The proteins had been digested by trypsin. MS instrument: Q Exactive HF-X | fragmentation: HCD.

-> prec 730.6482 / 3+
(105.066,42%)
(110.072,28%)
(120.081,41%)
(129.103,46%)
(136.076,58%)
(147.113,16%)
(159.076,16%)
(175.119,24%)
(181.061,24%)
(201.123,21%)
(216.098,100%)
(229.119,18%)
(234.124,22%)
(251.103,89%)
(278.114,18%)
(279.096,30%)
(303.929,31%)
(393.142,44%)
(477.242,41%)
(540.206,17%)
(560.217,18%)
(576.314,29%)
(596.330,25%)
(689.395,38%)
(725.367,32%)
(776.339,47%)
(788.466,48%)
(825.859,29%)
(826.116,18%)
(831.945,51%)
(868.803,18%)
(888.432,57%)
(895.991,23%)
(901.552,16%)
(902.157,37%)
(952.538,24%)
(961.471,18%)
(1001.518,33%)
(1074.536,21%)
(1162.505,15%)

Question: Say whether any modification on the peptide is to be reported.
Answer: Yes. On the peptide: deamidation on N6 and carbamidomethylation on C9.

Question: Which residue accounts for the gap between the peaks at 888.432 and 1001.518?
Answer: Difference 113.086, in line with leucine or isoleucine (L/I) (residue mass 113.084).

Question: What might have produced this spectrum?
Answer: DYNFVN[+0.9840]GSC[+57.0215]MLYEANHVR
How sure: highly likely
Other possibilities: none close

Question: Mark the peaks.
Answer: imm. H = 110.07; imm. F = 120.08; imm. Y = 136.08; y1 = 175.12; a2 = 251.10; YN internal = 278.11; b2 = 279.10; b3 = 393.14; b4 = 540.21; y5 = 596.33; y6 = 725.37; y13++ = 776.34; y14++ = 825.86; y7 = 888.43; y8 = 1001.52

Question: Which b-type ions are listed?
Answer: b2, b3 and b4.

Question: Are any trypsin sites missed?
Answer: Missed sites: 0.